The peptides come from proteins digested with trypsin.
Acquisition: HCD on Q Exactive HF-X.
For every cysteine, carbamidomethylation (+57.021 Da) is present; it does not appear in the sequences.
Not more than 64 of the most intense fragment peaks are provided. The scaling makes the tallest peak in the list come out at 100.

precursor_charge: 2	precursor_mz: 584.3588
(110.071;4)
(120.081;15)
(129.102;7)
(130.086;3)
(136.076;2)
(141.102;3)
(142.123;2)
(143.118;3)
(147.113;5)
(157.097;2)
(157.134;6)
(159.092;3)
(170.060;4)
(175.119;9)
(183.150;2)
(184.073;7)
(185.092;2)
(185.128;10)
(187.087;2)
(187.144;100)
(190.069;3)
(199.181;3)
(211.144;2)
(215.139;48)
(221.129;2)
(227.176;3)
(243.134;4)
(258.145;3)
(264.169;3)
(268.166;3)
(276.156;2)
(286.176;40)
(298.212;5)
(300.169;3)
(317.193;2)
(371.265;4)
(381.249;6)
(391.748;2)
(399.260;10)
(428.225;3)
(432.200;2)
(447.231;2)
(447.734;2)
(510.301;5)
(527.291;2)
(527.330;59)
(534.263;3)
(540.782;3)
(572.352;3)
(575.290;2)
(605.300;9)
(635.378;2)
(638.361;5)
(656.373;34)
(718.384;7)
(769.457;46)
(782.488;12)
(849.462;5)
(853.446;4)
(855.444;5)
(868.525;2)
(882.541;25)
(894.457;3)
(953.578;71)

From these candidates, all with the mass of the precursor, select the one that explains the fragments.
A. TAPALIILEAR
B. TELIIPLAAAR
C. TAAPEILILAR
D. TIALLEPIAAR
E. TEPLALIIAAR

Answer: D

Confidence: 99%
Annotated peaks:
* 157.134 = internal IA-CO
* 175.119 = y1
* 183.150 = internal PI-CO
* 185.128 = internal IA
* 187.144 = a2
* 199.181 = internal LL-CO
* 211.144 = internal PI
* 215.139 = b2
* 227.176 = internal LL
* 243.134 = internal LE
* 264.169 = y5^2
* 268.166 = b3-H2O
* 286.176 = b3
* 298.212 = internal IAL
* 300.169 = y3-NH3
* 317.193 = y3
* 371.265 = a4
* 381.249 = b4-H2O
* 399.260 = b4
* 510.301 = y5-NH3
* 527.330 = y5
* 638.361 = y6-H2O
* 656.373 = y6
* 769.457 = y7
* 882.541 = y8
* 953.578 = y9